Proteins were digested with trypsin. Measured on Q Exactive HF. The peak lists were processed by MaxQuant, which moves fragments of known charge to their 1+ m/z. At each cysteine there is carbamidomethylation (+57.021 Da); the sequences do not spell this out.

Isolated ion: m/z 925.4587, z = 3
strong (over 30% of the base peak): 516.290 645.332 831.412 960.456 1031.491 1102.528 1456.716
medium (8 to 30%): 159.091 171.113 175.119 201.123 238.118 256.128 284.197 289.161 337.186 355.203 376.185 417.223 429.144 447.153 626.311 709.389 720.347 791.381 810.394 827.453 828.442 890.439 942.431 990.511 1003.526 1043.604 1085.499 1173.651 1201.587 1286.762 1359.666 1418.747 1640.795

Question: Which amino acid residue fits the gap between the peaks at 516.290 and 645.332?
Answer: The two peaks differ by 129.042; this matches glutamate (E), residue mass 129.043.

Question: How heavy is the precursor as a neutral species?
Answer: It is 2773.354 Da, since (m/z − 1.00728) × 3 gives that value.

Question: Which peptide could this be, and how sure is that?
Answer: AVIFDMGGVLMPSPGTVAAEWEVQNR
Estimated probability: 99%

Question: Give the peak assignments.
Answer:
m/z 159.09: immonium W
m/z 171.11: b(2)
m/z 175.12: y(1)
m/z 201.12: internal TV
m/z 238.12: internal PGT-H2O
m/z 256.13: internal PGT
m/z 284.20: b(3)
m/z 289.16: y(2)
m/z 376.19: internal IFD
m/z 417.22: y(3)
m/z 516.29: y(4)
m/z 645.33: y(5)
m/z 720.35: y(13)-NH3²⁺
m/z 791.38: b(8)
m/z 831.41: y(6)
m/z 890.44: b(9)
m/z 960.46: y(7)
m/z 1003.53: b(10)
m/z 1031.49: y(8)
m/z 1085.50: y(9)-NH3
m/z 1102.53: y(9)
m/z 1201.59: y(10)
m/z 1359.67: y(12)
m/z 1456.72: y(13)
m/z 1640.80: y(15)

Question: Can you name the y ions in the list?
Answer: y1, y2, y3, y4, y5, y6, y7, y8, y9, y10, y12, y13 and y15.

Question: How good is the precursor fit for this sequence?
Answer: Using the theoretical m/z of 925.4595, one obtains an error of -0.9 ppm.

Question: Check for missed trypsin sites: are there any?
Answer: It has none.

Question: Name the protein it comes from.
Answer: aldehyde dehydrogenase (NAD(+)) (H671_4g11405, A0A061IA65), residues 44 to 69 (other genes whose proteins hold it: 1).